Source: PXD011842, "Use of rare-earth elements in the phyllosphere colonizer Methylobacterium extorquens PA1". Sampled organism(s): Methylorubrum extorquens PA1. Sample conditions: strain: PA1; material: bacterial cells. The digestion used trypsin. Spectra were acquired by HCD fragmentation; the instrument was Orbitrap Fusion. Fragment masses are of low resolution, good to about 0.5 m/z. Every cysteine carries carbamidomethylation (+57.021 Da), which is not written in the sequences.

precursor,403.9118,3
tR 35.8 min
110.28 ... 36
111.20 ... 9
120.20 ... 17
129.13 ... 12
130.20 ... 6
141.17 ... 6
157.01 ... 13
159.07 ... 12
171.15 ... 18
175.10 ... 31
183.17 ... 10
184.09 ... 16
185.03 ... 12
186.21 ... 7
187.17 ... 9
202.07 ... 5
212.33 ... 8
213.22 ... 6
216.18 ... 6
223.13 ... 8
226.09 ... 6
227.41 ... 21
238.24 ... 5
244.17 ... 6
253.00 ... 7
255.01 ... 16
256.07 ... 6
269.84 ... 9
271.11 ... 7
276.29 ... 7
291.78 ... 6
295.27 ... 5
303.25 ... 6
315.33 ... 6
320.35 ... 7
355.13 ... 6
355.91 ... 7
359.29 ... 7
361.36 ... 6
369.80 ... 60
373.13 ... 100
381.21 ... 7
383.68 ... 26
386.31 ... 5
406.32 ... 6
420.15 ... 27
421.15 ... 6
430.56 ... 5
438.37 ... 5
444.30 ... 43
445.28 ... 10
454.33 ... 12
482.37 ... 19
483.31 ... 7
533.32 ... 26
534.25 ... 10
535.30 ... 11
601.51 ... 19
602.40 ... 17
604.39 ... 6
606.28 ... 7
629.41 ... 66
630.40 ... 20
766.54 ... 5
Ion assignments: 373.13: y3, 629.41: b5, 444.30: y4, 110.28: imm. H, 175.10: y1, 383.68: b6 2+, 630.40: b5 13C, 482.37: b4, 120.20: imm. F, 454.33: a4, 445.28: y4 13C, 187.17: y3 2+, 483.31: b4 13C, 276.29: y2, 315.33: b5 2+, 766.54: b6
Sequence: LRLVFHAPTR [almost certain, 99%]
Theoretical neutral mass: 1208.7142 Da; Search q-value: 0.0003; Protein match: Large ribosomal subunit assembly factor BipA (typA, A0A1S1P7R4); Protein's organism: Methylorubrum extorquens